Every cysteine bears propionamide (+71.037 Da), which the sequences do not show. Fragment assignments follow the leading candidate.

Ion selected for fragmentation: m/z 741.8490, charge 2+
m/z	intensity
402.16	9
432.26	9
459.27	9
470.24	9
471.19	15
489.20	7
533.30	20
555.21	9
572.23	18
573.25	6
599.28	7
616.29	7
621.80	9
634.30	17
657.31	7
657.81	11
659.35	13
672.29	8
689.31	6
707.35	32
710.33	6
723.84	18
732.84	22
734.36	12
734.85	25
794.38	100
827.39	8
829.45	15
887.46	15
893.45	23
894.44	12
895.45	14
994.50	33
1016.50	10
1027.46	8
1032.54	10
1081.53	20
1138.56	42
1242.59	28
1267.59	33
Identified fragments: y4 at 432.26, y5 +T at 533.30, y6 +C at 707.35, y7 +S at 794.38, y8 +V at 893.45, y9 +T at 994.50, y10 +S at 1081.53, y11 +G at 1138.56, y12 +E at 1267.59, y12++ at 634.30, b4 at 402.16, b5 +S at 489.20, b7 +TV at 689.31, b5-H2O at 471.19, b6-H2O at 572.23, b7-NH3 at 672.29, prec-H2O++ at 732.84
Proposed sequence: NTEGSTVSCTGSIR (confidence 99%)
Modifications: only the fixed ones
Formula: C57H99N19O25S
Error: +3.7 ppm
From protein: Phospholipid phosphatase-related protein type 4 (PLPPR4, Q7Z2D5)
Protein's organism: Homo sapiens
Precursor neutral mass: 1481.683 Da
Residues whose order the peaks leave open: N1-T2, G11-R14

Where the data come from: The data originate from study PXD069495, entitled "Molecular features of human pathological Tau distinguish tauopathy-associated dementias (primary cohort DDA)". Sample species: Homo sapiens. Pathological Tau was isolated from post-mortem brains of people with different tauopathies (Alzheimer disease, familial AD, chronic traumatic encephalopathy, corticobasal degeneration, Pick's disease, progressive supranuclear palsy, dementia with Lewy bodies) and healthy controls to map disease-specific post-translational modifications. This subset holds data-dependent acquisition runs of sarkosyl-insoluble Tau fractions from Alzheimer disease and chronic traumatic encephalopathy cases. Experimental condition: material: cerebral cortex; clinical group: chronic traumatic encephalopathy; extract: sarkosyl-insoluble fraction. Proteolytic enzyme: trypsin. Mass spectrometer: timsTOF Pro.